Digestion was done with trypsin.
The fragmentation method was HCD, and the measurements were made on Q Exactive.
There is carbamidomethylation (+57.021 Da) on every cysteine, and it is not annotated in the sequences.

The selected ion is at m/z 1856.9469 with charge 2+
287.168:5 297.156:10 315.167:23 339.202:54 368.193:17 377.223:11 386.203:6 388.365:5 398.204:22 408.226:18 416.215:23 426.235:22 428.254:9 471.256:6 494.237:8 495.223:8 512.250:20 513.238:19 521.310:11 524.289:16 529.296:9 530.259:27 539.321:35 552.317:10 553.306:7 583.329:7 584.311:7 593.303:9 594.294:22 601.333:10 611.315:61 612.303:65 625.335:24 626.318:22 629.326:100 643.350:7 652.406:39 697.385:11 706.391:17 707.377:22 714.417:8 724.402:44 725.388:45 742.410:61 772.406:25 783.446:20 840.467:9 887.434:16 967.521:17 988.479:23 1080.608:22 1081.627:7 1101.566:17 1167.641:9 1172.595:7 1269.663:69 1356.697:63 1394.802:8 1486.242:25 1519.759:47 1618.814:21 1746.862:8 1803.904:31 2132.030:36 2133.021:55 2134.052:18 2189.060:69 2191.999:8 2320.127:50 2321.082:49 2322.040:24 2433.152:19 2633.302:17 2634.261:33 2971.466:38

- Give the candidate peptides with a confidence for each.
  NVTASGVIPQISLIMGPCAGGAVYSPALTDFTFMVK
Match confidence: high, 99%
Other possibilities: none

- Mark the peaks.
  [(287.17, "a3"), (297.16, "b3-H2O"), (315.17, "b3"), (339.20, "int IPQ"), (368.19, "b4-H2O"), (377.22, "y3"), (386.20, "b4"), (426.24, "int PQIS"), (512.25, "b6-H2O"), (513.24, "b6-NH3"), (524.29, "y4"), (530.26, "b6"), (539.32, "int PQISL"), (601.33, "a7"), (611.32, "b7-H2O"), (612.30, "b7-NH3"), (625.34, "y5"), (629.33, "b7"), (652.41, "int PQISLI"), (714.42, "a8"), (724.40, "b8-H2O"), (725.39, "b8-NH3"), (742.41, "b8"), (772.41, "y6"), (887.43, "y7"), (967.52, "b10"), (988.48, "y8"), (1080.61, "b11"), (1101.57, "y9"), (1167.64, "b12"), (1172.60, "y10"), (1269.66, "y11"), (1356.70, "y12"), (1486.24, "y28++"), (1519.76, "y13"), (1618.81, "y14"), (1746.86, "y16"), (1803.90, "y17"), (2132.03, "y20"), (2133.02, "y20 M+1"), (2189.06, "y21"), (2433.15, "y23"), (2633.30, "y25"), (2971.47, "y28")]

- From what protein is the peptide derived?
  Propionyl-CoA carboxylase beta chain, mitochondrial (PCCB, P05166), residues 183 to 218.